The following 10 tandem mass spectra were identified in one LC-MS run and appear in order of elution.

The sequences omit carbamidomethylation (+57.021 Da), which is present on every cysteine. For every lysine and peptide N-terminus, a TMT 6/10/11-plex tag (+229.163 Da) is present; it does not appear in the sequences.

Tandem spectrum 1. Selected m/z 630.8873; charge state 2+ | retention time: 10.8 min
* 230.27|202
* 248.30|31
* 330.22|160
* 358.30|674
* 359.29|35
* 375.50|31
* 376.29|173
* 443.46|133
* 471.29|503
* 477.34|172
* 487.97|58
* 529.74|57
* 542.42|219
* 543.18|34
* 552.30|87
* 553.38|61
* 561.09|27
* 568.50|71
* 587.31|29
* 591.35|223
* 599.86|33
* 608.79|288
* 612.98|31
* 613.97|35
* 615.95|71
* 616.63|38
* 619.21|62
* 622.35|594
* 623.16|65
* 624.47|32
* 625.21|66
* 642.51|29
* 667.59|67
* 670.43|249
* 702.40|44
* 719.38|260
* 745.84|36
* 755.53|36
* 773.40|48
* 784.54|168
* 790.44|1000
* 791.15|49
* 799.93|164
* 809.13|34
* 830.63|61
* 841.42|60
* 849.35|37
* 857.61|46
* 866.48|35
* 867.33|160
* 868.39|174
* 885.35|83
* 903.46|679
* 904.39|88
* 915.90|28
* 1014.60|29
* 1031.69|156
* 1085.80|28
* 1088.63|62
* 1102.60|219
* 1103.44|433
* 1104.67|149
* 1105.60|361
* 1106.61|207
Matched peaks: a1 330.22 | b1 or y1-H2O 358.30 | y1 376.29 | a2 or y6-H2O++ 443.46 | b2 471.29 | y2 477.34 | b3 542.42 | y3 591.35 | parent-H2O++ 622.35 | a4 642.51 | b4 670.43 | y4-NH3 702.40 | y4 719.38 | y5-NH3 773.40 | b5 784.54 | y5 790.44 | a6 857.61 | b6-NH3 868.39 | y6 903.46 | y6 isotope 904.39
ID: QIAQNTK, firm, 99%
Monoisotopic mass: 1259.7603 Da; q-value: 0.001; Protein: E3 ubiquitin-protein ligase TRIM21 (Trim21, Q62191)

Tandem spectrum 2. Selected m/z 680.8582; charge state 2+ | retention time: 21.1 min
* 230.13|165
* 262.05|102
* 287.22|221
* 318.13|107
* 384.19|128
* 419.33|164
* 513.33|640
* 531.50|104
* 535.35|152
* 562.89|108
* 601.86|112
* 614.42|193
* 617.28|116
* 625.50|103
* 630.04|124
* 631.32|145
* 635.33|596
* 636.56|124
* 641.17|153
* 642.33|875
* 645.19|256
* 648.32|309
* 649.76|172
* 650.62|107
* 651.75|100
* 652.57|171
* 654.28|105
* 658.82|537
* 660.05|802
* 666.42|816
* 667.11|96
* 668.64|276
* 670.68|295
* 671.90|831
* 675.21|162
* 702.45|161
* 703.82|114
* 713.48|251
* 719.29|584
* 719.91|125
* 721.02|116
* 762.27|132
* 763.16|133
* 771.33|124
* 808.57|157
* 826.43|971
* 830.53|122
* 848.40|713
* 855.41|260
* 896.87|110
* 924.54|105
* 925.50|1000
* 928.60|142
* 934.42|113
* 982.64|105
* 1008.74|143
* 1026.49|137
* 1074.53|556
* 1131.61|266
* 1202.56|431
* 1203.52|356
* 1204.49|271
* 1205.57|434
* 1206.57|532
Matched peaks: b1 287.22 | y2-NH3 318.13 | b2 384.19 | b3 513.33 | y4 535.35 | a4 614.42 | y5-NH3 631.32 | b4 642.33 | y5 648.32 | parent-H2O++ 671.90 | b5 713.48 | y6 719.29 | b6 826.43 | y7 848.40 | b7 925.50 | b8 1026.49 | y9 1074.53
ID: GPEEALVTCR, firm, 99%
Monoisotopic mass: 1359.7019 Da; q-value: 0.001

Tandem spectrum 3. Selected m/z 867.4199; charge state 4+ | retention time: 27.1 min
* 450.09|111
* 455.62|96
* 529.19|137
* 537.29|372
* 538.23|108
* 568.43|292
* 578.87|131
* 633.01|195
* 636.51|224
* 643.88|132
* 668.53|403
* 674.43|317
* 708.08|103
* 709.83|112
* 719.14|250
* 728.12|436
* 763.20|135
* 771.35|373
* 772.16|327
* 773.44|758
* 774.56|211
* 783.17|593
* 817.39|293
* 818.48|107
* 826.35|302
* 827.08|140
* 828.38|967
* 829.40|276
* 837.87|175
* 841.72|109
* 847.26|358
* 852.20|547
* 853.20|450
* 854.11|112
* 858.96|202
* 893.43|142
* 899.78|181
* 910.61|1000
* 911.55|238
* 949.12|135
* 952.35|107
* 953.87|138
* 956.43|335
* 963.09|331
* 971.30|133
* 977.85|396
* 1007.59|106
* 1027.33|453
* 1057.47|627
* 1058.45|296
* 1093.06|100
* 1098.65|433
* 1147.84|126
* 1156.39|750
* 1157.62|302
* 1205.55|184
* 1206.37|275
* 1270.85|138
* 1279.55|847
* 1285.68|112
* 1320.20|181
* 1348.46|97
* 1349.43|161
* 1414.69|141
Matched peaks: y3 450.09 | y4 537.29 | y4 isotope 538.23 | b9++ 568.43 | y10++ 578.87 | b10++ 633.01 | b11++ 668.53 | b5 or y5 674.43 | y12++ 708.08 | b12++ 719.14 | y6 771.35 | b6 773.44 | b6 isotope 774.56 | b13++ 783.17 | b14-H2O++ 817.39 | b14++ 826.35 | y7 828.38 | y7 isotope 829.40 | b7-NH3 893.43 | b7 910.61 | b7 isotope 911.55 | y16++ 952.35 | y8 956.43 | b16++ 963.09 | b25+++ 977.85 | b8 1007.59 | b17++ 1027.33 | y9 1057.47 | y9 isotope 1058.45 | b19++ or y10 1156.39 | b20++ 1205.55 | y22++ 1279.55 | y11 1285.68 | b22++ 1320.20 | y12 1414.69
ID: QGSTAVHPQEATQSSWQEEVTQGPHSFQR, firm, 99%
Monoisotopic mass: 3465.6501 Da; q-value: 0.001; Protein: Ankyrin-1 (Ank1, Q02357)

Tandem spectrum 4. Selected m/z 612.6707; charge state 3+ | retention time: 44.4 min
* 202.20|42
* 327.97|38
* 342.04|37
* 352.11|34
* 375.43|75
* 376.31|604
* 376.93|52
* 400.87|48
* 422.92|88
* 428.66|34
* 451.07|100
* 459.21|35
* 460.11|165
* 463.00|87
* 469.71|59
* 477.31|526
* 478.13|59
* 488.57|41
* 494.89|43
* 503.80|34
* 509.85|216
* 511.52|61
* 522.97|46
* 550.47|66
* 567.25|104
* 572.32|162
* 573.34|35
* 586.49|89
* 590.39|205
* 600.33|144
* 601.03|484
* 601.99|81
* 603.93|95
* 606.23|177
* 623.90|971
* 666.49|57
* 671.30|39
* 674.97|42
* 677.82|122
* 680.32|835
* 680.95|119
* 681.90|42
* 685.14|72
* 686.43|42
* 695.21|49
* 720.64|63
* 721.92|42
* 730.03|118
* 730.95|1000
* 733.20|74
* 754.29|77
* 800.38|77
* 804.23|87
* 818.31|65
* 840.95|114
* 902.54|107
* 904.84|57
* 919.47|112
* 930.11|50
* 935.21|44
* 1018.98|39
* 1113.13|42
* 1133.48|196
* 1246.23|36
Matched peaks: y1 376.31 | b7++ or b2 460.11 | y2 477.31 | y2 isotope 478.13 | b8++ 509.85 | b9++ 567.25 | y3-H2O 572.32 | y3 590.39 | b4-H2O 600.33 | y9-H2O++ 601.03 | b10++ 623.90 | b11-H2O++ 671.30 | b11++ 680.32 | y4-NH3 686.43 | b12-H2O++ 721.92 | b12++ 730.95 | b5 733.20 | b7 919.47 | b9 1133.48
ID: ETTGDGEVDLLTK, firm, 99%
Monoisotopic mass: 1834.9930 Da; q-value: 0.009; Protein: ATP-binding cassette sub-family F member 2 (Abcf2, Q99LE6)

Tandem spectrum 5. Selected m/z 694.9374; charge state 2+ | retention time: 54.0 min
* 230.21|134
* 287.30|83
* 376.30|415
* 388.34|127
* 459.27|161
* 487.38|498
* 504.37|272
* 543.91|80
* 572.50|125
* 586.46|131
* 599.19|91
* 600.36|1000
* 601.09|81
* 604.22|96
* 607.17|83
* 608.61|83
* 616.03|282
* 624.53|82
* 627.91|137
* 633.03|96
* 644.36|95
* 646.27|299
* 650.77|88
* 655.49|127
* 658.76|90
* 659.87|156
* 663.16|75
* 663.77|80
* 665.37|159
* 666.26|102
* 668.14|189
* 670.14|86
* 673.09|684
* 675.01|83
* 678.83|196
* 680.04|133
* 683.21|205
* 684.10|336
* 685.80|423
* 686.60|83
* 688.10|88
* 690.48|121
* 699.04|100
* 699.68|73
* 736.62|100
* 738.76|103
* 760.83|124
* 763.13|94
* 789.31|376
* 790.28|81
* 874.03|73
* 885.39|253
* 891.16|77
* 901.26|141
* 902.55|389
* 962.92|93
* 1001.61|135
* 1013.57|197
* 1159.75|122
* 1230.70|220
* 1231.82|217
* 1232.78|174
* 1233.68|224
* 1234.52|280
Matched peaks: b1 287.30 | y1 376.30 | b2 388.34 | a3 459.27 | b3 487.38 | y2 504.37 | b4 600.36 | parent-H2O++ 685.80 | y3 690.48 | b5 699.68 | y4 789.31 | y4 isotope 790.28 | b6 885.39 | y5 902.55 | y6 1001.61 | b7 1013.57
ID: GTVLVWQK, firm, 99%
Monoisotopic mass: 1387.8593 Da; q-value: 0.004; Protein: Probable tRNA(His) guanylyltransferase (Thg1l, Q9CY52)

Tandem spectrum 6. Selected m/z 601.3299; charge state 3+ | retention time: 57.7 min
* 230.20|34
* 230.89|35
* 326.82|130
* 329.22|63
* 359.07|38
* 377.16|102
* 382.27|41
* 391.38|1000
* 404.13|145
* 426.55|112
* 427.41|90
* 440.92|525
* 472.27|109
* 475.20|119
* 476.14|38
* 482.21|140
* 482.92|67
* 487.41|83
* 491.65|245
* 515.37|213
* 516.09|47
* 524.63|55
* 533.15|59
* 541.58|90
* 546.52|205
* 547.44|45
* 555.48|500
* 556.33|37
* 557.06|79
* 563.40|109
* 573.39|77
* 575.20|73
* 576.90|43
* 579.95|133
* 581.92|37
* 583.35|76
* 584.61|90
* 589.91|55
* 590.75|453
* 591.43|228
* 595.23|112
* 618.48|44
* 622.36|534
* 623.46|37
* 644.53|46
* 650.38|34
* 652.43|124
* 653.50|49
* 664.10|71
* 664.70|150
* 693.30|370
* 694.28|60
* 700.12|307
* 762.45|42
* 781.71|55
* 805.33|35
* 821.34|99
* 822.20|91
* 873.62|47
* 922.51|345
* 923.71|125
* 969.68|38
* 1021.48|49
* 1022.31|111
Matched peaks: b4++ 326.82 | b5++ 391.38 | y4 404.13 | b6++ 440.92 | y5 475.20 | y5 isotope 476.14 | b7-H2O++ 482.21 | a3 487.41 | b7++ 491.65 | b3 515.37 | b8-H2O++ 546.52 | b8++ 555.48 | b9++ 590.75 | y6 622.36 | y6 isotope 623.46 | y12++ 644.53 | b4 652.43 | b4 isotope 653.50 | b10++ 664.70 | y7 693.30 | y7 isotope 694.28 | b11++ 700.12 | y8 821.34 | y9 922.51 | y10 1021.48
ID: SVVHEVTQAFAAASR, firm, 99%
Monoisotopic mass: 1800.9685 Da; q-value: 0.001; Protein: Required for excision 1-B domain-containing protein (Rex1bd, Q9CYZ6)

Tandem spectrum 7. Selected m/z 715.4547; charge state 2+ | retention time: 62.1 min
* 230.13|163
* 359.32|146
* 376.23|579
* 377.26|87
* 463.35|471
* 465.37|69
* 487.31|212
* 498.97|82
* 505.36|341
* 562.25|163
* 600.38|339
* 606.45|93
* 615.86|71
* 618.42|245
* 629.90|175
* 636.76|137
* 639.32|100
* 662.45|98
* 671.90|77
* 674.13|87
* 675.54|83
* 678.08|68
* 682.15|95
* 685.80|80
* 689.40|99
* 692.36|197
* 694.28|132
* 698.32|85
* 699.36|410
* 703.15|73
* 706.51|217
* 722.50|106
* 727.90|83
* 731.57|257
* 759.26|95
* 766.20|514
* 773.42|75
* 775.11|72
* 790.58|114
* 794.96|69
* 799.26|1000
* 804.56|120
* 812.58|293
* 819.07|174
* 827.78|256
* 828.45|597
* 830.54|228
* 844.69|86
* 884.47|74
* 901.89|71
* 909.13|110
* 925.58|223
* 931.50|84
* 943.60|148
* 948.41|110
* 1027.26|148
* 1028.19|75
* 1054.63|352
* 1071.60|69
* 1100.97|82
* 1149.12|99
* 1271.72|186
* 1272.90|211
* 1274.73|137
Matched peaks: b1 359.32 | y1 376.23 | y1 isotope 377.26 | y6-H2O++ 463.35 | b2 487.31 | y2 505.36 | b3 600.38 | y3 618.42 | b4 699.36 | parent-H2O++ 706.51 | y4 731.57 | b5 or y5-H2O 812.58 | y5 830.54 | b6 925.58 | y6 943.60 | b7 1054.63 | y7 1071.60
ID: EQLVLLEK, good, 95%
Monoisotopic mass: 1428.8958 Da; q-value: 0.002

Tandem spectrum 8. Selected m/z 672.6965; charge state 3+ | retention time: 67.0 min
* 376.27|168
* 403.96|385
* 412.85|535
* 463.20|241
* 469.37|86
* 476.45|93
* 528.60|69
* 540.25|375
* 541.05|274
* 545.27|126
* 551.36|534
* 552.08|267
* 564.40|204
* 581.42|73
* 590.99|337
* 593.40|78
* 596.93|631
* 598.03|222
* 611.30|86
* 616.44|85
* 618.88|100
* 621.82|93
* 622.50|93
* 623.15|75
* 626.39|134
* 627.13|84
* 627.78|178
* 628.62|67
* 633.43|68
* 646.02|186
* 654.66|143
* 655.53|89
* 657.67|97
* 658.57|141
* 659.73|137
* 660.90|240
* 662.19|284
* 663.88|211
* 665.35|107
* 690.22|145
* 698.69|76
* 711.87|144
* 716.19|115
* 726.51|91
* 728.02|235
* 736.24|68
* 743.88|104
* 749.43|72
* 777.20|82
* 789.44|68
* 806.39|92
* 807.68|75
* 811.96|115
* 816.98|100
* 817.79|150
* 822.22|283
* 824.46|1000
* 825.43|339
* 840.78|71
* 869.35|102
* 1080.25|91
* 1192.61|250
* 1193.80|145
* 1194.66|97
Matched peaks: y1 376.27 | y5++ 412.85 | y2 463.20 | y6++ 469.37 | b7++ 540.25 | y3 564.40 | b8++ 596.93 | y9++ 626.39 | y10++ 690.22 | y5 824.46 | y5 isotope 825.43 | b8 1192.61 | b8 isotope 1193.80
ID: YLMQGPCLPYTSK, firm, 99%
Monoisotopic mass: 2015.0626 Da; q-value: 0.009; Protein: Dymeclin (Dym, Q8CHY3)

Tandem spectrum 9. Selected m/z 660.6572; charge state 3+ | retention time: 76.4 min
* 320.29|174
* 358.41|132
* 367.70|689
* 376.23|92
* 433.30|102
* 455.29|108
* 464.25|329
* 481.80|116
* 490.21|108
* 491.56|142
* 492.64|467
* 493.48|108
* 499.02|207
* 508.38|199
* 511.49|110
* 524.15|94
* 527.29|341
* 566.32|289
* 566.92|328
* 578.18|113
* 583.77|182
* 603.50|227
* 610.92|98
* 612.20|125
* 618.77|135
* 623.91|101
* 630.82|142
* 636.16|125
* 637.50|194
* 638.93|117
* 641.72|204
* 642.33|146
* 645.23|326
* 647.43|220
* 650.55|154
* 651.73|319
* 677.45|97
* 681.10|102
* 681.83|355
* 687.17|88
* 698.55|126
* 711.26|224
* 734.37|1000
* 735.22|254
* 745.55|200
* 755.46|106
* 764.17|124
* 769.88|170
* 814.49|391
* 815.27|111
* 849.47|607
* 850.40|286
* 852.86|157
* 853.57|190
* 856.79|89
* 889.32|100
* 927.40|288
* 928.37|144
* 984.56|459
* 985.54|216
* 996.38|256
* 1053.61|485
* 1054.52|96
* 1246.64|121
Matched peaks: y6++ 367.70 | b2 455.29 | y4 490.21 | b7++ 492.64 | y8++ 499.02 | y9++ 527.29 | b8++ or b3-H2O 566.32 | y10++ 583.77 | b9++ 623.91 | y5 637.50 | y11++ 641.72 | y6 734.37 | y6 isotope 735.22 | b5 814.49 | y7 849.47 | y7 isotope 850.40 | b13++ 852.86 | b6 927.40 | b6 isotope 928.37 | b7 984.56 | b7 isotope 985.54 | y8 996.38 | y9 1053.61 | y9 isotope 1054.52 | b9 1246.64
ID: QPEDDLGFDPFDVTR, firm, 99%
Monoisotopic mass: 1978.9475 Da; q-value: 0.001

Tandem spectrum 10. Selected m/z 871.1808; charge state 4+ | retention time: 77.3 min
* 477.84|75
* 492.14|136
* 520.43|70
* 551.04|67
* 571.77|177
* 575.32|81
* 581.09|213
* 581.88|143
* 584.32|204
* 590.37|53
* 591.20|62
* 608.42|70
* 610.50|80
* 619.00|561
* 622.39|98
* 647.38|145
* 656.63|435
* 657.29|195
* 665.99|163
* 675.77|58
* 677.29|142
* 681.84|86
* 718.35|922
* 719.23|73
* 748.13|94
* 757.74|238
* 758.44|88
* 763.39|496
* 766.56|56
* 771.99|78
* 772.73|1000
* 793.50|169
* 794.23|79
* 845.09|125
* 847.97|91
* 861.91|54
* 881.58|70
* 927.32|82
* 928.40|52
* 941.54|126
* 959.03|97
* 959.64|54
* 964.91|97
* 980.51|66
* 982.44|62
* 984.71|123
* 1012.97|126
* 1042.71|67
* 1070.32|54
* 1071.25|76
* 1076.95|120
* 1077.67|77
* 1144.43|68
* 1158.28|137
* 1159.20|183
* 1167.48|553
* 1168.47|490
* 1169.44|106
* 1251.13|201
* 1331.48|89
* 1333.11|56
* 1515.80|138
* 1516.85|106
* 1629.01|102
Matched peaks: b8++ 492.14 | b9++ 520.43 | b15+++ 581.09 | y10++ 584.32 | y5 590.37 | b16+++ 619.00 | b11++ 622.39 | b17+++ 656.63 | y11++ 665.99 | y6 677.29 | b19+++ 718.35 | b6 758.44 | b20+++ 772.73 | b22+++ 847.97 | b15-H2O++ 861.91 | b23+++ 881.58 | b16++ 927.32 | y8 941.54 | b25+++ 964.91 | b8 982.44 | b18++ 1012.97 | y9 1070.32 | b19++ 1076.95 | b20++ 1158.28 | y10 1167.48 | y10 isotope 1168.47 | y13 1515.80 | y13 isotope 1516.85
ID: VALMGGSHGGFLSCHLIGQYPETYSACIAR, firm, 99%
Monoisotopic mass: 3480.6944 Da; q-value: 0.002; Protein: Acylamino-acid-releasing enzyme (Apeh, Q8R146)

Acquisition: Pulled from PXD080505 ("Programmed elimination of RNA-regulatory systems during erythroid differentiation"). The study's record names Homo sapiens and Mus musculus. Sample conditions: material: sorted blood reticulocytes; method: TMT multiplexed, SPS-MS3 with FAIMS; fraction: BPRP fraction 07. Proteins were cut into peptides with trypsin. Frag. method: CID. Fragment tolerance: 0.5 m/z.